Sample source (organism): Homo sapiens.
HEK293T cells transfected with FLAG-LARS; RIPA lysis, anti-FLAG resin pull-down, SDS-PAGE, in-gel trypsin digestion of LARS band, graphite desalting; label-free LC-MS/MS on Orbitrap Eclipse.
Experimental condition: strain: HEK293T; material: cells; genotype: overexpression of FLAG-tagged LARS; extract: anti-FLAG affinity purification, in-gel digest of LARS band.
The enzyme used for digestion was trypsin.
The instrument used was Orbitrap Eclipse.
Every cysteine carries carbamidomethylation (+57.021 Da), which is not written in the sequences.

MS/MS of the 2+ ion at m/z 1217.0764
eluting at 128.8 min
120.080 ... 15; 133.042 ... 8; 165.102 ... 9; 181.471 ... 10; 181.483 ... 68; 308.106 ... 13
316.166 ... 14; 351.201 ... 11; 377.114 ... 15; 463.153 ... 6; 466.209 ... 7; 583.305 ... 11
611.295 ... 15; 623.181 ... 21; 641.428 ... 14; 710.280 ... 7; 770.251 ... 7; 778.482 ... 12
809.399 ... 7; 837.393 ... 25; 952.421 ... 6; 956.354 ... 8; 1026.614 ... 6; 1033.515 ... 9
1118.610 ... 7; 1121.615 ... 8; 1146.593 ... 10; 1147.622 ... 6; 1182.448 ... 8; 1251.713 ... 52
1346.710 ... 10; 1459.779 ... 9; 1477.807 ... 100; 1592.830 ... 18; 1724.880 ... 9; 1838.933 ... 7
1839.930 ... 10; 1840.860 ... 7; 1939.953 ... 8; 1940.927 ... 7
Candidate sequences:
1) VSFCTDMDPEPQTFHPVLSLL (confidence 90%)
Elemental formula: C109H165N25O34S2
Theoretical neutral mass: 2432.1392 Da
Order not shown by the fragments: V1-C4, P9-E10, P11-Q12, T13-F14, P16-L21
Ions assigned:
mz,ion
120.080,imm. F
133.042,imm. C(cam)
308.106,internal FC
316.166,b3-H2O
377.114,internal CTD
463.153,internal TDMD
611.295,internal PQTFH
641.428,y6
710.280,b6
778.482,y7
956.354,b8
1026.614,y9
1182.448,b10
1251.713,y11
1459.779,y13-H2O
1477.807,y13
1592.830,y14
1838.933,y16
1839.930,y16 isotope
1939.953,y17